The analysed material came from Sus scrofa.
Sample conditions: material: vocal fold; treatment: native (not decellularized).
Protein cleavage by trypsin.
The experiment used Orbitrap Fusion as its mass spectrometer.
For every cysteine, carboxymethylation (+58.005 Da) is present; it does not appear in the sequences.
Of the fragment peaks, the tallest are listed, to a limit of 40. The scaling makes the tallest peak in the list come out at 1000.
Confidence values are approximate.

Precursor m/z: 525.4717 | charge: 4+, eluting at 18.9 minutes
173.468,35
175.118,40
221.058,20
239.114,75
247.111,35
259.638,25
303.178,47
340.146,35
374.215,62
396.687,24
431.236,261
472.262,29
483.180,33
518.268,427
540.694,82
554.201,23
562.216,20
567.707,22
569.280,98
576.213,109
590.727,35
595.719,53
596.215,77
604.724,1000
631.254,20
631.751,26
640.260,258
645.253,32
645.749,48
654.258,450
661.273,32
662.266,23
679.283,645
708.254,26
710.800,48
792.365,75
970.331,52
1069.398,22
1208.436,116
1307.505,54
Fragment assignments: y1 (175.118) | b2 (239.114) | y5 2+ (259.638) | y2 (303.178) | y6 2+ (340.146) | y3 (374.215) | y7 2+ (396.687) | y4 (431.236) | b8 2+ (483.180) | y5 (518.268) | b9 2+ (540.694) | b10 2+ (576.213) | b11-H2O 2+ (595.719) | b11-NH3 2+ (596.215) | b11 2+ (604.724) | b12-H2O 2+ (645.253) | b12-NH3 2+ (645.749) | b12 2+ (654.258) | y6-H2O (661.273) | y6 (679.283) | b6 (708.254) | b13 2+ (710.800) | y7 (792.365) | b11 (1208.436) | b12 (1307.505)
Assignment: THNCGHQEDAGVICSGAQR
Confidence: high
Mass error: -0.7 ppm
Bonds covered: 13 of 18
Neutral mass: 2097.858 Da
Residues whose order the peaks leave open: T1-H2, N3-H6, Q7-E8